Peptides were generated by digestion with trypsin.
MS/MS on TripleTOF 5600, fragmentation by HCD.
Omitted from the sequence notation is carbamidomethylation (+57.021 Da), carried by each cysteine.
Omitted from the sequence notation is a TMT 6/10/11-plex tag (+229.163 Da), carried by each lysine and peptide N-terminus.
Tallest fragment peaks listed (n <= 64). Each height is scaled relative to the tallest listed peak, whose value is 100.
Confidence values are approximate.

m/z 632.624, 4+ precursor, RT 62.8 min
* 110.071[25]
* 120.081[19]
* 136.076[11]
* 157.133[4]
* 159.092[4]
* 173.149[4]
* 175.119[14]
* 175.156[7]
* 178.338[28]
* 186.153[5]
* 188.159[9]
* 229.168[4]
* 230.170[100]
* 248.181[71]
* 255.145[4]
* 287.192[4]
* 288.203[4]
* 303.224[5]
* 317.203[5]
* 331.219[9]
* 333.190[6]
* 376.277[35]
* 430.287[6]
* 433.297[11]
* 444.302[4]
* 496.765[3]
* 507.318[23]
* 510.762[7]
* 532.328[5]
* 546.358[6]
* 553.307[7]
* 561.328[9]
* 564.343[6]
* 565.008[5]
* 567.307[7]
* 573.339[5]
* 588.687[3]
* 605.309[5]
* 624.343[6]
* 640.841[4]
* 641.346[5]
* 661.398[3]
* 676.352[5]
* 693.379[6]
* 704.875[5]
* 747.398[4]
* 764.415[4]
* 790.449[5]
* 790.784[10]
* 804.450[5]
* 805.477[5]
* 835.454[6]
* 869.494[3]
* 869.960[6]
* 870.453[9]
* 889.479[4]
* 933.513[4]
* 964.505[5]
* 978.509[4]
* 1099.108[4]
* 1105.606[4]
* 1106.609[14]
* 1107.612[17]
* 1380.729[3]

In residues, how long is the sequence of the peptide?
The peptide is 14 residues long.

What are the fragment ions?
y1	376.277
y2	433.297
y3	564.343
y4	693.379
y5	764.415
y6	835.454
y7	964.505
b1	331.219
b2	444.302
b3	573.339
b8^3	565.008
b9^3	588.687
y4-17	676.352
y5-17	747.398
a1	303.224
imm. F	120.081
cleaved tag	230.170

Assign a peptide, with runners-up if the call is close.
TIEKFEKEAAEMGK
Posterior probability: 0.99

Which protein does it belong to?
Elongation factor 1-alpha 1 (EEF1A1, P68104), residues 38 to 51; the same sequence is also encoded elsewhere (other genes: 2).

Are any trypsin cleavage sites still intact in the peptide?
Yes: after K4 and K7 (2 in all).

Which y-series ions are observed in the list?
y1, y2, y3, y4, y5, y6 and y7.

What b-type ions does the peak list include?
b1, b2, b3, b8 and b9.